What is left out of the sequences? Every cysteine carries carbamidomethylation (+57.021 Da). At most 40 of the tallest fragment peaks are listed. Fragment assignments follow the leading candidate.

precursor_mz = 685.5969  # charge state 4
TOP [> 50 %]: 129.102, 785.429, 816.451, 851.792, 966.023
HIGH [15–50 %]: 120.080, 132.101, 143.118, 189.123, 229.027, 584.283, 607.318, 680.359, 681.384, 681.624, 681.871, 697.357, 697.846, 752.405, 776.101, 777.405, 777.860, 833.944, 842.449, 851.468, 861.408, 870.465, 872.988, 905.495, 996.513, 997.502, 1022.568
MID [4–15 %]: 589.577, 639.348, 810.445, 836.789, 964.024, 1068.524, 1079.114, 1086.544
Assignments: b(13)²⁺ at 697.357; b(16)²⁺ at 861.408; y(5) at 607.318; imm F at 120.080; y(8) at 905.495
Sequence: KNDGAVGGVRYFECPALQGIFTRPS 0.60

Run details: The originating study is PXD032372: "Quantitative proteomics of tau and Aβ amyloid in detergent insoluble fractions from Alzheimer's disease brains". Sample organism: Homo sapiens. Recorded for this sample: material: frontal cortex; clinical group: Alzheimer's disease. Digestion: Lys-N. Mass spectrometer Orbitrap Eclipse, fragmentation HCD.